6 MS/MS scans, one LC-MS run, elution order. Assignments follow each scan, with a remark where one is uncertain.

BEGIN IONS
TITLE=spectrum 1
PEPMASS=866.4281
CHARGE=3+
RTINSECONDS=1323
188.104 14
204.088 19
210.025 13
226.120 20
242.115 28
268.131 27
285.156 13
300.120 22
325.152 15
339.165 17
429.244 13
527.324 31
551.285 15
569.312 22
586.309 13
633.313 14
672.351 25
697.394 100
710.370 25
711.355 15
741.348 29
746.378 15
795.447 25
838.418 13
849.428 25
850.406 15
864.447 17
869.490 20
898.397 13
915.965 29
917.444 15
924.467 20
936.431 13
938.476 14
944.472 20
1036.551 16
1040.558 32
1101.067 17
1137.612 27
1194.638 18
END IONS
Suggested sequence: GEGGPP(ox)GAAGPP(ox)GGSGPAGPP(ox)GPQGVKGER
Confidence: 30%
Peaks accounted for: {"1040.558": "y10", "915.965": "y20++", "242.115": "internal P(ox)GA", "268.131": "internal GPP(ox)", "1137.612": "y11", "710.370": "y15++", "569.312": "y11++", "944.472": "y21++", "226.120": "internal AGP", "1194.638": "y12", "325.152": "internal GGPP(ox)", "285.156": "internal QGV"}

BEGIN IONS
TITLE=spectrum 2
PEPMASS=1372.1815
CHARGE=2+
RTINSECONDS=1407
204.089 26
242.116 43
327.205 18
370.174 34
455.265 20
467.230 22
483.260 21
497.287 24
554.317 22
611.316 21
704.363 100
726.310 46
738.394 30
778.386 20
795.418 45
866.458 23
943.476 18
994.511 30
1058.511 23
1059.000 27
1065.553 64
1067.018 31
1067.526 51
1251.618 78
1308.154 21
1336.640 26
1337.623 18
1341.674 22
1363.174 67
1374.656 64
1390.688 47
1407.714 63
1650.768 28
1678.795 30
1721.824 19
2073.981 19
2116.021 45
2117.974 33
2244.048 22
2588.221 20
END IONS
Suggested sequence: GAP(ox)GAIGAP(ox)GPAGASGDRGEAGAAGPSGPAGPR
Confidence: 35%
Peaks accounted for: {"704.363": "y16++", "1251.618": "y15", "1363.174": "prec-H2O++", "1065.553": "y13", "1407.714": "y16", "1067.526": "y25++ 13C", "1390.688": "y16-NH3", "795.418": "y9", "2116.021": "y25-NH3", "242.116": "b3", "370.174": "b5", "1067.018": "y25++", "738.394": "y8", "1678.795": "b20", "994.511": "y12", "497.287": "y5", "1058.511": "y25-NH3++", "866.458": "y10", "2244.048": "y27-NH3", "467.230": "internal P(ox)GPAGA", "1308.154": "y31++", "611.316": "b8", "483.260": "b6", "455.265": "a6", "778.386": "y9-NH3"}

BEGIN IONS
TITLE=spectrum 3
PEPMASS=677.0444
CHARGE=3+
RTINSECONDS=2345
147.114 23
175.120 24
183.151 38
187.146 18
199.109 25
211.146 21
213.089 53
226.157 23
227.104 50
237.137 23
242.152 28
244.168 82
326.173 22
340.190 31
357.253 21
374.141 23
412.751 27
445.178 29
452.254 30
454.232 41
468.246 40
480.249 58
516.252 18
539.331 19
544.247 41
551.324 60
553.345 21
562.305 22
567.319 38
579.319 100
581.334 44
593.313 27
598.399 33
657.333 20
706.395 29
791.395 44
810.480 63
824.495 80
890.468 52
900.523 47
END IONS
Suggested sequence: IPEM(ox)AVPDVHLPDIQLPK picked at isotope +1
Confidence: 85%
Peaks accounted for: {"244.168": "y2", "810.480": "y7", "544.247": "internal PEM(ox)AV", "454.232": "internal PDIQ", "183.151": "a2", "567.319": "internal PDIQL", "598.399": "y5", "340.190": "b3", "445.178": "internal PEM(ox)A", "147.114": "y1", "374.141": "internal PEM(ox)", "226.157": "y2-H2O", "562.305": "internal PDVHL", "326.173": "internal LPD", "357.253": "y3", "211.146": "b2", "657.333": "b6"}

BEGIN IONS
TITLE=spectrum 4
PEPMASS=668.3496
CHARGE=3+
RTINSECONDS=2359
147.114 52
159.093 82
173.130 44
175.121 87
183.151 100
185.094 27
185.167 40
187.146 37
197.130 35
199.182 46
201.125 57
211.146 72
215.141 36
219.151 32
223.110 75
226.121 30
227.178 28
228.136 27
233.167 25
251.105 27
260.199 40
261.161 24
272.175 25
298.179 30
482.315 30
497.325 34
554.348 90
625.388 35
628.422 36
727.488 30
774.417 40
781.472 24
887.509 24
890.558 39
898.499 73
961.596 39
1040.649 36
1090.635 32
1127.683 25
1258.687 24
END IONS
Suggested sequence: WSDGSVINFVSWAPGKPR
Confidence: 90%
Peaks accounted for: {"554.348": "y5", "175.121": "y1", "159.093": "imm. W", "898.499": "y8", "625.388": "y6", "226.121": "internal APG", "272.175": "y2", "1258.687": "y11"}

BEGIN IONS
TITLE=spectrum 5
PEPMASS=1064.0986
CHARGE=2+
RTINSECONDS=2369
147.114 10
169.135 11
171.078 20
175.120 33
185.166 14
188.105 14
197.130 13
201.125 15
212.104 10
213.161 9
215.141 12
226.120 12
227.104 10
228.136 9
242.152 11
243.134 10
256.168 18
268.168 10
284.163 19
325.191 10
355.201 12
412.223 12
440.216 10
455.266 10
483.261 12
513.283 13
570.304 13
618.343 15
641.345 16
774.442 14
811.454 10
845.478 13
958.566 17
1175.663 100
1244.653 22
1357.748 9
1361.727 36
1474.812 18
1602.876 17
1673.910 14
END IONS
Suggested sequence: GLP(ox)GIAGALGEPGPLGIAGPP(ox)GAR
Confidence: 35%
Peaks accounted for: {"1175.663": "y13", "1361.727": "y15", "175.120": "y1", "171.078": "internal P(ox)G", "284.163": "b3", "1474.812": "y16", "256.168": "a3", "1602.876": "y18", "641.345": "y7", "1673.910": "y19", "570.304": "y6", "513.283": "y5", "483.261": "internal P(ox)GIAGA", "355.201": "internal P(ox)GIA", "226.120": "internal AGP", "412.223": "internal P(ox)GIAG", "242.152": "internal GIA", "811.454": "y9", "268.168": "internal GPL", "325.191": "internal GPLG", "227.104": "internal EP"}

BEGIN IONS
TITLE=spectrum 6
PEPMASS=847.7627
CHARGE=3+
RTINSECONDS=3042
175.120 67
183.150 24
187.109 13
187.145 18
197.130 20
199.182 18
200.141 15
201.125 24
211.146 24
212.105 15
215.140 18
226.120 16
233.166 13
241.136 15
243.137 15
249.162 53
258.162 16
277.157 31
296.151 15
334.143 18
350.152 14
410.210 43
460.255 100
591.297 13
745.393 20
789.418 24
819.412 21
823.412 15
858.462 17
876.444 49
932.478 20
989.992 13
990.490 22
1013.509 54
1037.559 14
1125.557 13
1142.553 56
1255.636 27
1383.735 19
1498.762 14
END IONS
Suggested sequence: LYWVDAFFDKIEHSTLDGLDR picked at isotope +1
Confidence: 99%
Peaks accounted for: {"460.255": "y4", "175.120": "y1", "1142.553": "y10", "1013.509": "y9", "249.162": "a2", "876.444": "y8", "277.157": "b2", "1255.636": "y11", "789.418": "y7", "990.490": "y17++ 13C", "197.130": "internal TL-H2O", "932.478": "y16++", "1383.735": "y12", "334.143": "internal DAF", "215.140": "internal TL", "187.145": "internal TL-CO", "243.137": "internal IE", "823.412": "y14++", "350.152": "internal YW", "1498.762": "y13", "989.992": "y17++"}

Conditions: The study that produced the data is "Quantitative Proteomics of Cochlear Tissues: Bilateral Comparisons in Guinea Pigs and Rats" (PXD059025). The study covers Rattus norvegicus and Cavia porcellus. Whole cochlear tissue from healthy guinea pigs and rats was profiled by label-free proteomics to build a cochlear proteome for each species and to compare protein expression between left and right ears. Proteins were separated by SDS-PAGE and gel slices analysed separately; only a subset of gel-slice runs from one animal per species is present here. The sample: run type: fraction series; material: cochlea (whole tissue); health: healthy; extract: SDS-PAGE in-gel trypsin digest; fraction: gel slice 2. The digest was prepared with trypsin. How were the spectra acquired? On Q Exactive, using HCD.